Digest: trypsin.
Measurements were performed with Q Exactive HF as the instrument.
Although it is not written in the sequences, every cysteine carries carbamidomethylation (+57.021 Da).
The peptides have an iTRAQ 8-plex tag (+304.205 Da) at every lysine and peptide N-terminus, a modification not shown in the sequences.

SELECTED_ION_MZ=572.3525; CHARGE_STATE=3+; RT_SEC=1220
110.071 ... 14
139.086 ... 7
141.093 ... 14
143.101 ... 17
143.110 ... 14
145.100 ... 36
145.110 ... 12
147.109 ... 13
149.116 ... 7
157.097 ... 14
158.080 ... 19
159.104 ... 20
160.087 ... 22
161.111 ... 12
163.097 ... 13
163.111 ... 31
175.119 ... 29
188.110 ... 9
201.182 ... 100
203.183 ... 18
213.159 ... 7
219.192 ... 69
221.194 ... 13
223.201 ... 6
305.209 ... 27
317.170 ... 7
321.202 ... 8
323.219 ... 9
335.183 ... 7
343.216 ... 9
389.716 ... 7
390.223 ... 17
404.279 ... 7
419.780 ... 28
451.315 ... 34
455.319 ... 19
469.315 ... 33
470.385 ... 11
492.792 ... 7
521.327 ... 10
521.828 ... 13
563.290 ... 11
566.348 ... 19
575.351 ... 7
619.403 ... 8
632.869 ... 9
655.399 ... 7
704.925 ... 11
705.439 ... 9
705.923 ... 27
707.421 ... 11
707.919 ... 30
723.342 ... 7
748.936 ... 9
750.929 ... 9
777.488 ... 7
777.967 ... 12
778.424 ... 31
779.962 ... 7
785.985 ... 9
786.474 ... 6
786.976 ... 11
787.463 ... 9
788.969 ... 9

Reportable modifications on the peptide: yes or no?
None to report.

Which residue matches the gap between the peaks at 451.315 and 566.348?
Between the peaks lies a gap of 115.033, matching aspartate (D), for which the residue mass is 115.027.

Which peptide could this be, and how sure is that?
TKVPDDK
Estimated confidence: 95%
Alternative assignments: -

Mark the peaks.
305.209 whole tag, 389.716 y4^2, 419.780 b2^2, 451.315 y1, 469.315 b3^2, 566.348 y2, 575.351 b5^2, 632.869 b6^2, 655.399 y6^2, 778.424 y4

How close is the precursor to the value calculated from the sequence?
A theoretical m/z of 572.3537 puts the error at -2.1 ppm.

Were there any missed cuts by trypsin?
It contains 1, located after K2.